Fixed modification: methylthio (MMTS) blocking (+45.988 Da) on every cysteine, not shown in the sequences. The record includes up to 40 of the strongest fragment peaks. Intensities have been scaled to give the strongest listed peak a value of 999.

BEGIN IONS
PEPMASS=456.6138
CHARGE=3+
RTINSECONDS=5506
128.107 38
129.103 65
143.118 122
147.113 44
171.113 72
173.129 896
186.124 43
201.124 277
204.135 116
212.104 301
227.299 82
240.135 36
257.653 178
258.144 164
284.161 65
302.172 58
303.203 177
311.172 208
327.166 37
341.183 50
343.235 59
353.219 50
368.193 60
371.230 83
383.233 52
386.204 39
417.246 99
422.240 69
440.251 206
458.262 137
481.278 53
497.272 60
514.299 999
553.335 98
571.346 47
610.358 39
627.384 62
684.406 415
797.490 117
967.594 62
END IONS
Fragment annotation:
147.113  y1
204.135  y2
303.203  y3
417.246  y4
514.299  y5
257.653  y5^2+
627.384  y6
684.406  y7
797.490  y8
967.594  y10
201.124  b2
302.172  b3
458.262  b5
571.346  b6
129.103  y1-H2O
186.124  y2-H2O
497.272  y5-NH3
610.358  y6-NH3
284.161  b3-H2O
383.233  b4-H2O
440.251  b5-H2O
553.335  b6-H2O
173.129  a2
143.118  internal-GI-CO
171.113  internal-GI
212.104  internal-PN
240.135  internal-TVG-H2O
258.144  internal-TVG
311.172  internal-PNV
368.193  internal-PNVG
371.230  internal-ITVG
Best match: SITVGIIGLPNVGK - confident
Mods: none | Molecular formula: C62H110N16O18 | Calculated monoisotopic mass: 1366.8184 Da | Precursor error: +0.9 ppm | Share of listed intensity explained: 92% | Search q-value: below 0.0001 | Neutral mass: 1366.820 Da

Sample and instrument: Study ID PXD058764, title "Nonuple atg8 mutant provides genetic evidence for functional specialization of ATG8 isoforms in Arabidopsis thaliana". Source species: Arabidopsis thaliana. Recorded for this sample: strain: Col-0; material: seedlings, 7-day-old; extract: streptavidin pull-down of biotinylated proteins, on-bead trypsin digest. The sample was digested using trypsin. Instrument: Orbitrap Exploris 480 (fragmentation by HCD).